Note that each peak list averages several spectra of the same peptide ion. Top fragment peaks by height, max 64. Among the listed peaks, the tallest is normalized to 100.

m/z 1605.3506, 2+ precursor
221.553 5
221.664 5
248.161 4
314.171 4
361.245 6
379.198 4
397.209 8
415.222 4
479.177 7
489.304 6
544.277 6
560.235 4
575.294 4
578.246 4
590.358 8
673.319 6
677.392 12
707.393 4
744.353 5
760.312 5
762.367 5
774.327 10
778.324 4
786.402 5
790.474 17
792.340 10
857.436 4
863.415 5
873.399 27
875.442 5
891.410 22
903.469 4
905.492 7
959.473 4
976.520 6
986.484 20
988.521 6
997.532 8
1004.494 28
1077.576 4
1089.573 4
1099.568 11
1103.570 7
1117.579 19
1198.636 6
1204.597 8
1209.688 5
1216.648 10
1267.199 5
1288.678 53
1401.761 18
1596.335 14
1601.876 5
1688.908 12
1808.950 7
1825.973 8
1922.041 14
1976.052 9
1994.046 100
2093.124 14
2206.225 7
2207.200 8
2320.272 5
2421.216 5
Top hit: EALTFDDVLLVPAHSTVLPNTADLSTQLTK, 0.99
PTMs: none; Formula: C143H233N35O48; Calculated mass: 3208.6867 Da; Intensity explained: 84%; Stretches of unproven order: E1-L3, F5-D7, P12-A13, T16-V17, P19-N20, T29-K30
Peak annotations: 248.161 is y2 | 314.171 is b3 | 361.245 is y3 | 397.209 is b4-H2O | 415.222 is b4 | 479.177 is internal TFDD | 489.304 is y4 | 544.277 is b5-H2O | 590.358 is y5 | 677.392 is y6 | 774.327 is b7-H2O | 790.474 is y7 | 792.340 is b7 | 863.415 is a8 | 873.399 is b8-H2O | 891.410 is b8 | 905.492 is y8 | 976.520 is y9 | 986.484 is b9-H2O | 988.521 is y19-H2O++ | 997.532 is y19++ | 1004.494 is b9 | 1077.576 is y10 | 1089.573 is a10 | 1099.568 is b10-H2O | 1117.579 is b10 | 1198.636 is b11-H2O | 1209.688 is y23++ | 1216.648 is b11 | 1288.678 is y12 | 1401.761 is y13 | 1596.335 is p-H2O++ | 1601.876 is y15 | 1688.908 is y16 | 1808.950 is b17 | 1825.973 is y17 | 1922.041 is b18 | 1976.052 is y19-H2O | 1994.046 is y19 | 2093.124 is y20 | 2206.225 is y21 | 2207.200 is y21 isotope

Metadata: Sample organism: Escherichia coli. Fragmented by HCD.